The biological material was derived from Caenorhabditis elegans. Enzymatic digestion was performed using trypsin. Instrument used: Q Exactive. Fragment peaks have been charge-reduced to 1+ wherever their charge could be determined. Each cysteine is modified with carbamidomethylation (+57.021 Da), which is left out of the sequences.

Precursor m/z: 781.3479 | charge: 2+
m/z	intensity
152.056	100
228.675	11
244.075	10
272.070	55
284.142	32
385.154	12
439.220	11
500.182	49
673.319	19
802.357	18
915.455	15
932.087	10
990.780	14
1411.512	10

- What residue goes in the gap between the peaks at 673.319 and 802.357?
  Observed 129.038, residue mass 129.043, matched to glutamate (E).

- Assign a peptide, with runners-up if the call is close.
  (pyro)-QCLDFLEYAYEK (0.99)

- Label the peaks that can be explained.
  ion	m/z
a2	244.08
b2	272.07
b3	385.15
y3	439.22
b4	500.18
y5	673.32
y6	802.36
y7	915.46

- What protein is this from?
  Threonine--tRNA ligase, cytoplasmic (tars-1, P52709), residues 477 to 488.